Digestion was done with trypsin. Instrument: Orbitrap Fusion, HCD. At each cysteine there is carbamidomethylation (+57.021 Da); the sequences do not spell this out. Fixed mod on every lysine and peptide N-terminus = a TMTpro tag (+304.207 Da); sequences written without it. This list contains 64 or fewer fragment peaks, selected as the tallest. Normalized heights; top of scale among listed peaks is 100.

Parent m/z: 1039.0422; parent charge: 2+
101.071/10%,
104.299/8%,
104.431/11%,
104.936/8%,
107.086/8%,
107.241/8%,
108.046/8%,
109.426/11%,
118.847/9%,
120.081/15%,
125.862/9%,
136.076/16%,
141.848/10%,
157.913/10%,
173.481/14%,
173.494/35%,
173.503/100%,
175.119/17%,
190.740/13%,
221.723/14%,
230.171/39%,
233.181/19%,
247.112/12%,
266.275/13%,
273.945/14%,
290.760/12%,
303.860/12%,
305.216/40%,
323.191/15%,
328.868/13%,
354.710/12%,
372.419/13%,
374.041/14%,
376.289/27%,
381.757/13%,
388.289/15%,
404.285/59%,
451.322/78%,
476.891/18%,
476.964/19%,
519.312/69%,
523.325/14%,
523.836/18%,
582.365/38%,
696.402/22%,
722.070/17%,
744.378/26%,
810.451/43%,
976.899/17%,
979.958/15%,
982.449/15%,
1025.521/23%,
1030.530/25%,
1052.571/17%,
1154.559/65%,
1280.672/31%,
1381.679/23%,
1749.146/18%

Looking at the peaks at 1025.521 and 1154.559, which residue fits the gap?
Gap of 129.038 observed, consistent with residue mass 129.043 for glutamate (E).

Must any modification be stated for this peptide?
No reportable modification.

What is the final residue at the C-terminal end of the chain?
K (lysine).

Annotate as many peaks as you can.
451.322,y1 +K
582.365,y2 +M
696.402,y3 +N
810.451,y4 +N
1052.571,y6 +EI
404.285,b1 +V
519.312,b2 +D
1025.521,b6
1154.559,b7 +E
1381.679,b9 +IN
376.289,a1
1030.530,p-NH3++
120.081,imm(F)
305.216,tag ion

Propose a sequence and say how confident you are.
VDFTEEEINNMK
Chance of being right: 0.99

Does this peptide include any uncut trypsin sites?
Count: 0.

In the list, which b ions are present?
b1, b2, b6, b7 and b9.

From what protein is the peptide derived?
Ras GTPase-activating-like protein IQGAP1 (Iqgap1, Q9JKF1), residues 175 to 186 (other genes whose proteins hold it: 1).